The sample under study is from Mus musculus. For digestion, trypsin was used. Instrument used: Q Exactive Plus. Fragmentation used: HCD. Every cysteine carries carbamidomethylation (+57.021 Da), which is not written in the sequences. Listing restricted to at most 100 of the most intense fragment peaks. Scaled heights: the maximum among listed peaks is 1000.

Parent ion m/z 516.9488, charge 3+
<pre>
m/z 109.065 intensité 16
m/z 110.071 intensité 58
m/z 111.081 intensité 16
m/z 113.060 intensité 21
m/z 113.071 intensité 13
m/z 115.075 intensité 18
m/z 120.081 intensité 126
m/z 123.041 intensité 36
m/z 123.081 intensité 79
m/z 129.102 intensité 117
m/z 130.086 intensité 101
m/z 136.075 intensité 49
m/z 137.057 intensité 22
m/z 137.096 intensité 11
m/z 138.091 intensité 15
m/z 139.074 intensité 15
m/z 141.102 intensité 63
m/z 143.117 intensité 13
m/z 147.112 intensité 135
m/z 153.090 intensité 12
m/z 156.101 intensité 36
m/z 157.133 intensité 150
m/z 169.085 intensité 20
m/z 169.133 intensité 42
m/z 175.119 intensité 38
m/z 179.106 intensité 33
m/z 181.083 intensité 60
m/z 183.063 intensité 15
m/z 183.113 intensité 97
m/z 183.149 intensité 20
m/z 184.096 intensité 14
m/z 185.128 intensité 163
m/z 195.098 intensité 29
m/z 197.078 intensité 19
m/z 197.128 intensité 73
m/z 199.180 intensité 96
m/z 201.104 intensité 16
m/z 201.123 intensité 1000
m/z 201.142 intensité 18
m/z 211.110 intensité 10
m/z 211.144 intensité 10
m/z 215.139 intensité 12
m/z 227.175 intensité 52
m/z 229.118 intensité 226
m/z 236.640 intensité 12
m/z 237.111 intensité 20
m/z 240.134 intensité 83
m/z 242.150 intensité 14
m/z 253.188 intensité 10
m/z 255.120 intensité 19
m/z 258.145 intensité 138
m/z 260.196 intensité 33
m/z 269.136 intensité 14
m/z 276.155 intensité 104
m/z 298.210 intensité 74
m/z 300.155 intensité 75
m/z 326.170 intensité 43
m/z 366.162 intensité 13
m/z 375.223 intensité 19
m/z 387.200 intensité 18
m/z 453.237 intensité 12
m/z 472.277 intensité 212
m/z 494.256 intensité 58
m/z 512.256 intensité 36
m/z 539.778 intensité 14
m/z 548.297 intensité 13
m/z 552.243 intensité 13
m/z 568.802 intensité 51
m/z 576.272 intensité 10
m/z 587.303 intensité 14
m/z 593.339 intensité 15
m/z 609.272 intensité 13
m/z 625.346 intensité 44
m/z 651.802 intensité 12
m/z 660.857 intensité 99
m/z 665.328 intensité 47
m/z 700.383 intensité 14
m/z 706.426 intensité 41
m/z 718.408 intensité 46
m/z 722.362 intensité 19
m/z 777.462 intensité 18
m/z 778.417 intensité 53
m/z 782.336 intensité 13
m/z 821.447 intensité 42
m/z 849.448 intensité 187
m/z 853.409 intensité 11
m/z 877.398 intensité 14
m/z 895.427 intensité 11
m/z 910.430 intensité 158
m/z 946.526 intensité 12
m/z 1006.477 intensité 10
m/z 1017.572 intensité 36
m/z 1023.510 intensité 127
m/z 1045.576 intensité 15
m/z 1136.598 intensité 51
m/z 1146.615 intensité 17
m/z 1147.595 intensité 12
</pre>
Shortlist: unidentified